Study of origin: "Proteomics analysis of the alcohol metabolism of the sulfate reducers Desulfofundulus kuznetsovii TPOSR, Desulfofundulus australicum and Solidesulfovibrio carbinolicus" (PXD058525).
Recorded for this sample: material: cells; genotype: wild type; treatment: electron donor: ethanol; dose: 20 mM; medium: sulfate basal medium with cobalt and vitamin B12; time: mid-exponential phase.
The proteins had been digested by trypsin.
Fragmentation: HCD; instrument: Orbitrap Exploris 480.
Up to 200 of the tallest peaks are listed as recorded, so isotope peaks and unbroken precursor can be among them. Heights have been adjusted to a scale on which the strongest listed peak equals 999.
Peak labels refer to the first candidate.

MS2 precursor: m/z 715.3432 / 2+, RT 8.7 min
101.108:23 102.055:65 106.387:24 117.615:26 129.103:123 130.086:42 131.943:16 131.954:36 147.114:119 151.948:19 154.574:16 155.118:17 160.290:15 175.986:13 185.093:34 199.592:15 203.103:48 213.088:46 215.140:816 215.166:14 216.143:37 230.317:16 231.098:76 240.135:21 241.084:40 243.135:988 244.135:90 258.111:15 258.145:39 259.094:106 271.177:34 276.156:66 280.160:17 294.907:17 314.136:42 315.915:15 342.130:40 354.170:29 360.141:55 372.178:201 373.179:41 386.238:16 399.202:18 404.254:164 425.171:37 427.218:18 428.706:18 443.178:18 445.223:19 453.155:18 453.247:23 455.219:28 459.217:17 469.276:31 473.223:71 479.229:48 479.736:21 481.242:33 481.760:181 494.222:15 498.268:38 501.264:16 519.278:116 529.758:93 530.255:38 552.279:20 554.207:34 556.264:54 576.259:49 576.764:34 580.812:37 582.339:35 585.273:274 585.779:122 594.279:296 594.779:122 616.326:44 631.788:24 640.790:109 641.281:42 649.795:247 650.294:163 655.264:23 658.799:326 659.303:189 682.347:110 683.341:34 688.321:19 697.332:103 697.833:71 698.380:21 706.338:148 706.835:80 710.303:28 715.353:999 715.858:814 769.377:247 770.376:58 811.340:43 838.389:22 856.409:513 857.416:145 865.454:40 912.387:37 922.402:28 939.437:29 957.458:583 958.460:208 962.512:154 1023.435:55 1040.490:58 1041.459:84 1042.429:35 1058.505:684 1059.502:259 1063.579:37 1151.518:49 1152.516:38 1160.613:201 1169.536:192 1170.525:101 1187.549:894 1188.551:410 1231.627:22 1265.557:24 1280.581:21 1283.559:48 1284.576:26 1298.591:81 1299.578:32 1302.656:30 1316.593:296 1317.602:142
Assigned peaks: 147.114: y1 +K, 276.156: y2 +E, 404.254: y3 +K, 519.278: y4 +D, 682.347: y5 +Y, 769.377: y6 +S, 856.409: y7 +S, 428.706: y7(2+), 957.458: y8 +T, 479.229: y8(2+), 1058.505: y9 +T, 529.758: y9(2+), 1187.549: y10 +E, 594.279: y10(2+), 1316.593: y11 +E, 658.799: y11(2+), 243.135: b2 +IE, 372.178: b3 +E, 473.223: b4 +T, 1283.559: b11, 129.103: y1-H2O, 130.086: y1-NH3, 258.145: y2-H2O, 386.238: y3-H2O, 501.264: y4-H2O, 939.437: y8-H2O, 1040.490: y9-H2O, 1169.536: y10-H2O, 585.273: y10-H2O(2+), 1298.591: y11-H2O, 1299.578: y11-NH3, 649.795: y11-H2O(2+), 354.170: b3-H2O, 455.219: b4-H2O, 556.264: b5-H2O, 1265.557: b11-H2O, 215.140: a2, 706.338: precursor-H2O(2+), 185.093: internal TT-H2O, 203.103: internal TT, 213.088: internal ET-H2O, 231.098: internal ET, 241.084: internal EE-H2O, 259.094: internal EE, 342.130: internal EET-H2O, 360.141: internal EET, 101.108: imm(K), 102.055: imm(E), 216.143: a2 isotope, 373.179: b3 isotope, 479.736: y8(2+) isotope, 530.255: y9(2+) isotope, 585.779: y10-H2O(2+) isotope, 594.779: y10(2+) isotope, 650.294: y11-H2O(2+) isotope, 659.303: y11(2+) isotope, 706.835: precursor-H2O(2+) isotope, 770.376: y6 isotope, 857.416: y7 isotope, 958.460: y8 isotope, 1059.502: y9 isotope, 1188.551: y10 isotope, 1317.602: y11 isotope
Best hit: IEETTSSYDKEK [high, 99%]
Calculated mass: 1428.6620 Da; Error: +6.9 ppm; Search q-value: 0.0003; From protein: Chaperonin GroEL (groL, A0A4V0YRB5); Location: 353-364; Neutral mass: 1428.672 Da; Residues whose order the peaks leave open: none